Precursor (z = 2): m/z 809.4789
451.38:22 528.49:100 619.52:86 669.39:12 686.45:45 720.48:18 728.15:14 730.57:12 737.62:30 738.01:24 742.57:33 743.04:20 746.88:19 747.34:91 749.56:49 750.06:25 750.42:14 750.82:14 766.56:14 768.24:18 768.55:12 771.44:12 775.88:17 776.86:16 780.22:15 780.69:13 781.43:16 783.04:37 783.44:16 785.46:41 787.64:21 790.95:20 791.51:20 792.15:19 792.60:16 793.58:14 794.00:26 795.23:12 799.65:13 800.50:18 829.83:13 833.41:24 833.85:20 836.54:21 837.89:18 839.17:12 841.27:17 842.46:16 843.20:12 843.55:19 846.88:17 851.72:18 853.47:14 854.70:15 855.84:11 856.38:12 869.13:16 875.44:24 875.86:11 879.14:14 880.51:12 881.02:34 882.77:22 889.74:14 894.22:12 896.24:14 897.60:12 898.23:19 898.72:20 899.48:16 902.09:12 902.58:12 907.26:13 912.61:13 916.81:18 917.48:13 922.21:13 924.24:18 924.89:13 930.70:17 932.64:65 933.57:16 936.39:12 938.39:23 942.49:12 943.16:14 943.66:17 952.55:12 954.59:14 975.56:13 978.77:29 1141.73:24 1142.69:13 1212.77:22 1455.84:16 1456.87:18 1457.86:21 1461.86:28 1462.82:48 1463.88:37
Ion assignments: y6 (686.45), y7 +V (785.46), y8 +I (898.72), y10 +GW (1141.73), y11 +A (1212.77), b4 (720.48), b5 +I (833.41), b6 +V (932.64), y6-NH3 (669.39), p-H2O 2+ (800.50), b6 M+1 (933.57)
Peptide matches: {"[+304.2071]-TAGWIVPIGMLR": "80%"}
Observed mass: 1616.943 Da

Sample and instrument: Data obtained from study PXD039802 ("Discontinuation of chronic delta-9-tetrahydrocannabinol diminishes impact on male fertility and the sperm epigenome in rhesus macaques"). Taxon: Macaca mulatta. Protease used: trypsin. The data come from Orbitrap Fusion. Expect fragment mass errors of up to 0.5 m/z.